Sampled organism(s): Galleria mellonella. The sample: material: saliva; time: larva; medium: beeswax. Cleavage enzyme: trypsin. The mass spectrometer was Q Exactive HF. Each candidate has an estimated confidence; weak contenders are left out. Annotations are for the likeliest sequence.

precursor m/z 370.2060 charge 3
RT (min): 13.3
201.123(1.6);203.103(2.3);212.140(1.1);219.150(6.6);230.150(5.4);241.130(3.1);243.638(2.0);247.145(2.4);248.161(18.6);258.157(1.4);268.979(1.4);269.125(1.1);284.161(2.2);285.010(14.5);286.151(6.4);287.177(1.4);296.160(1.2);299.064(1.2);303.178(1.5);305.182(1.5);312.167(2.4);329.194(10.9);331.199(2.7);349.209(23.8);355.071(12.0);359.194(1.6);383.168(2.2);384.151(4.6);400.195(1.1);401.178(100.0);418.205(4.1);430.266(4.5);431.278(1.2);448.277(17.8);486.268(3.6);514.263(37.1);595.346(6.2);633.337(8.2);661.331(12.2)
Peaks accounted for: 201.123 = internal VT, 203.103 = internal TT, 219.150 = internal FV-CO, 230.150 = y2-H2O, 247.145 = internal FV, 248.161 = y2, 258.157 = a2, 269.125 = b2-NH3, 286.151 = b2, 331.199 = y3-H2O, 349.209 = y3, 383.168 = b3-H2O, 384.151 = b3-NH3, 401.178 = b3, 430.266 = y4-H2O, 448.277 = y4, 486.268 = a4, 514.263 = b4, 595.346 = y5, 633.337 = a5, 661.331 = b5
Potential peptides:
  REDIFVTTK	99%
Mods: none
Calculated monoisotopic mass: 1107.5924 Da
Precursor error: +3.4 ppm
Matched intensity: 81%
Bonds covered: 6 of 8
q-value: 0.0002
Observed mass: 1107.596 Da
Order taken from the database: R1-E2, T8-K9